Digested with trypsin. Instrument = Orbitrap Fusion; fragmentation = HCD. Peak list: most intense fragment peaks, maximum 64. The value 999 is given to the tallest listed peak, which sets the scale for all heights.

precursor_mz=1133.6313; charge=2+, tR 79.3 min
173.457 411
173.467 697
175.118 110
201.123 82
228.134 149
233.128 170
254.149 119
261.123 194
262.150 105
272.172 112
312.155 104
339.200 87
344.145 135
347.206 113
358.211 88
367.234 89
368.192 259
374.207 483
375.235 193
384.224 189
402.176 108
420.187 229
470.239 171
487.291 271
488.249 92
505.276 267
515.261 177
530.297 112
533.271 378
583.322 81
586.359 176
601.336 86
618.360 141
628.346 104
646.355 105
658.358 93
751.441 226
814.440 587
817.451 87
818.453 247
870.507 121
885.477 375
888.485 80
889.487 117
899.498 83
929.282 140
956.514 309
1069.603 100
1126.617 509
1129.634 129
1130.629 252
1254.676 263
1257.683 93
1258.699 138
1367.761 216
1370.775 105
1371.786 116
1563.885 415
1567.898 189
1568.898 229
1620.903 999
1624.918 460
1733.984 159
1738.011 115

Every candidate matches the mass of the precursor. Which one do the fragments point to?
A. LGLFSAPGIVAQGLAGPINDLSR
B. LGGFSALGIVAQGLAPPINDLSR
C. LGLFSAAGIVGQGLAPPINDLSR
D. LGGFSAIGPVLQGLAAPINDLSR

D, namely LGGFSAIGPVLQGLAAPINDLSR.

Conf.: 99%
Fragment matches: y1+ at 175.118, y2+ at 262.150, y3+ at 375.235, y7+ at 814.440, y8+ at 885.477, y9+ at 956.514, y10+ at 1069.603, y11+ at 1126.617, y12+ at 1254.676, y13+ at 1367.761, y15+ at 1563.885, y16+ at 1620.903, y17+ at 1733.984, b3+ at 228.134, b6+ at 533.271, b7+ at 646.355, b10+ at 899.498, y3-NH3+ at 358.211, b6-H2O+ at 515.261, b7-H2O+ at 628.346, a6+ at 505.276, a7+ at 618.360, LS internal at 201.123, GPV internal at 254.149, AIGP internal at 339.200, IGPV internal at 367.234